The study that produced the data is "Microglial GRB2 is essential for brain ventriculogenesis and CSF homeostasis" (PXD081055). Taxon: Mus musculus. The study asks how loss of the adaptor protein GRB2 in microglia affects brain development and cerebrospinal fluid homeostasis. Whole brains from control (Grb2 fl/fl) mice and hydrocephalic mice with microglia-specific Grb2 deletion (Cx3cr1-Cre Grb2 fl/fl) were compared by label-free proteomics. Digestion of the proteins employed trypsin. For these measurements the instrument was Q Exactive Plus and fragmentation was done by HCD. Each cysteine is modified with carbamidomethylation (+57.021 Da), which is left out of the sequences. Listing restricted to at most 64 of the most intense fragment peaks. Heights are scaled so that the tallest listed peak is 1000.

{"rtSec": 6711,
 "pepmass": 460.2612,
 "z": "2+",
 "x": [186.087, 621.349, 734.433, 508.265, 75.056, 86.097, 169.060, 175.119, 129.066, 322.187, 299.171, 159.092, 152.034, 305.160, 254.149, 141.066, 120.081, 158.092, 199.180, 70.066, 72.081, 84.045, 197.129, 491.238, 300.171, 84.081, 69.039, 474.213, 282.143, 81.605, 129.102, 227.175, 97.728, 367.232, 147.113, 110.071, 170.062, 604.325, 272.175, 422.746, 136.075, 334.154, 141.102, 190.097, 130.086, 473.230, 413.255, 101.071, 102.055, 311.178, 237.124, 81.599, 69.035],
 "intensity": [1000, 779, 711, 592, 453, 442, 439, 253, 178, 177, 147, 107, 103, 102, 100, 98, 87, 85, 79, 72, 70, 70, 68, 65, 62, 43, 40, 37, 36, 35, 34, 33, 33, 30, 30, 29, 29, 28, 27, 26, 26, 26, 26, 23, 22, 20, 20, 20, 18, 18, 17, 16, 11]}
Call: GQILWFR
Chance of being right: 0.99
PTMs: none
Chemical formula: C45H66N12O9
Theoretical neutral mass: 918.5076 Da
Precursor error: +0.3 ppm
Intensity explained: 77%
Neutral mass: 918.508 Da
Fragment assignments:
175.119 → y1 +R
322.187 → y2 +F
508.265 → y3 +W
621.349 → y4 +L
311.178 → y4++
734.433 → y5 +I
186.087 → b2 +GQ
299.171 → b3 +I
305.160 → y2-NH3
491.238 → y3-NH3
604.325 → y4-NH3
169.060 → b2-NH3
282.143 → b3-NH3
158.092 → a2
199.180 → int. IL-CO
227.175 → int. IL
272.175 → int. LW-CO
300.171 → int. LW
334.154 → int. WF
413.255 → int. ILW
84.045 → imm. Q-NH3
86.097 → imm. L/I
101.071 → imm. Q
120.081 → imm. F
159.092 → imm. W
170.062 → b2-NH3 iso1